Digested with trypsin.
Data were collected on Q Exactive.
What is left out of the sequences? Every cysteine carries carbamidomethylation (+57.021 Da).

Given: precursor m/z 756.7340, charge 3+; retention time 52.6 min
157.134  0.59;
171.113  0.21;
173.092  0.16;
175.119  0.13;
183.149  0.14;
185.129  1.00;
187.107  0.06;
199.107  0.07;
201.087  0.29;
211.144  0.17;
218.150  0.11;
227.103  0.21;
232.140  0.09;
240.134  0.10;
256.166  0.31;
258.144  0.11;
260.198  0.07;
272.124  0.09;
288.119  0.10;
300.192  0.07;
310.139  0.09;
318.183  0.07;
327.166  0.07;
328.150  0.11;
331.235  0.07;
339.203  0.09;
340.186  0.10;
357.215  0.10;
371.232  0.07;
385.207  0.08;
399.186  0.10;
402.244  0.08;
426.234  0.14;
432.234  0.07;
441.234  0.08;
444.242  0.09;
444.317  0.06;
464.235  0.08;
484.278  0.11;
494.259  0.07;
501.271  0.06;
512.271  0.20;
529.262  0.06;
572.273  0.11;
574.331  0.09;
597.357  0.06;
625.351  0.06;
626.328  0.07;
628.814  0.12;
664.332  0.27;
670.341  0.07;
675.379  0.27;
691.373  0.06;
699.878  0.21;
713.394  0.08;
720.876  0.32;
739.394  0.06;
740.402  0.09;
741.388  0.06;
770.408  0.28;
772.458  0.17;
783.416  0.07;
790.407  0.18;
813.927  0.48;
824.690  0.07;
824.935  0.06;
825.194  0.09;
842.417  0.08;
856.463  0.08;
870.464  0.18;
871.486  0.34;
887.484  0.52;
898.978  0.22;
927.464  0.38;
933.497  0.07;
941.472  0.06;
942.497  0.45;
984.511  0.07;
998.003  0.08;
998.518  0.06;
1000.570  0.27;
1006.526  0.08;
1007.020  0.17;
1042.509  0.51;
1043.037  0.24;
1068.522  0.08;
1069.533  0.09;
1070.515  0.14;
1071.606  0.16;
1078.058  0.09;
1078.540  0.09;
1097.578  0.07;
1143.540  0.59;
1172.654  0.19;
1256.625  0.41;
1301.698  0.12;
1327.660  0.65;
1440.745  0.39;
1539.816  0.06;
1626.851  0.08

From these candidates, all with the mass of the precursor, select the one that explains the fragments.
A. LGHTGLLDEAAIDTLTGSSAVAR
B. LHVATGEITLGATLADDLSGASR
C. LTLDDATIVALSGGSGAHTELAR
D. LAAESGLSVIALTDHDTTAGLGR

LAAESGLSVIALTDHDTTAGLGR (D). Count of matched b and y ions: 4 for A, 2 for B, 5 for C and 29 for D.

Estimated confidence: 99%
Matched peaks: 185.129 (b2), 1327.660 (y13), 157.134 (a2), 1143.540 (y11), 813.927 (y16++), 942.497 (y19++), 1256.625 (y12), 1440.745 (y14), 927.464 (y9), 720.876 (y14++), 256.166 (b3), 201.087 (internal-AE), 770.408 (y15++), 664.332 (y13++), 675.379 (y7), 898.978 (y18++), 171.113 (internal-GL), 790.407 (y8), 870.464 (y17++), 1007.020 (y20++), 173.092 (internal-TA), 175.119 (y1), 628.814 (y12++), 572.273 (y11++), 258.144 (internal-SGL), 240.134 (internal-SGL-H2O), 357.215 (a4), 288.119 (internal-AES), 574.331 (y6), 232.140 (y2), 272.124 (internal-AAE), 1069.533 (y22-NH3++), 1078.058 (y22++), 464.235 (y9++), 402.244 (y4), 1626.851 (y16), 998.003 (y20-H2O++), 385.207 (b4), 371.232 (internal-SVIA), 300.192 (internal-LSV), 933.497 (y19-H2O++), 1539.816 (y15), 529.262 (b6), 187.107 (internal-SV), 501.271 (a6)
Probable second peptide in the scan: LPETALDGAAELLAK (2+), giving 211.144 (b2), 218.150 (y2), 331.235 (y3), 340.186 (b3), 441.234 (b4), 444.317 (y4), 512.271 (b5), 625.351 (b6), 772.458 (y8), 887.484 (y9), 1000.570 (y10), 1068.522 (b11), 1071.606 (y11), 1172.654 (y12), 1301.698 (y13)